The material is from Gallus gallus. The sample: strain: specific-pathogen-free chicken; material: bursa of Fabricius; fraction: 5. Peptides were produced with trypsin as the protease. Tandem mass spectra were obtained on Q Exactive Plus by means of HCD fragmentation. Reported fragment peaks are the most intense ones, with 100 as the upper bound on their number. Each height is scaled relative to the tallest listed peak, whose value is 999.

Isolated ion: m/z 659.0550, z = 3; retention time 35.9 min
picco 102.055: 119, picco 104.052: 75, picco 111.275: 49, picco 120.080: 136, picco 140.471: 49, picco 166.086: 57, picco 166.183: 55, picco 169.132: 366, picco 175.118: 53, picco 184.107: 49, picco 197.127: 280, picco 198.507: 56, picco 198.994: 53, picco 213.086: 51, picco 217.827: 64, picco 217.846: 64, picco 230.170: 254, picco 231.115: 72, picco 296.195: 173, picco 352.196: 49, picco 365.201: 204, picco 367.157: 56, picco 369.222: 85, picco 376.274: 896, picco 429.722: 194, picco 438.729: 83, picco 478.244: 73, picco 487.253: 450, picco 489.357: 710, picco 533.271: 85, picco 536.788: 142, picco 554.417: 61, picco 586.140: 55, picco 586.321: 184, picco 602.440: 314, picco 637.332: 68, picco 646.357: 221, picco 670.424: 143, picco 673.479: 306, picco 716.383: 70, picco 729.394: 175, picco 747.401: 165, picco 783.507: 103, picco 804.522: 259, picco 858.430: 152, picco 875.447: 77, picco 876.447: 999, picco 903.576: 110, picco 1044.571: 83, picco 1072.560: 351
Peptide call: [TMT6plex]-DSTLTEPVVMALLK[TMT6plex]
Assignment confidence: 99%
Modifications: a TMT 6/10/11-plex tag on the N-terminus and a TMT 6/10/11-plex tag on K14
Elemental formula: C83[13C]8H157N17[15N]2O26S
Explained intensity: 69%
Organism: Gallus gallus
Neutral mass: 1974.143 Da
Fragment annotation: 876.45 b6; 376.27 y1; 489.36 y2; 169.13 int. PV-CO; 1072.56 b8; 602.44 y3; 673.48 y4; 197.13 int. PV; 804.52 y5; 230.17 whole tag; 646.36 b4; 729.39 b5-H2O; 296.20 int. PVV; 747.40 b5; 858.43 b6-H2O; 102.06 Imm-E; 903.58 y6; 533.27 b3; 1044.57 a8; 104.05 Imm-M; 231.12 int. VM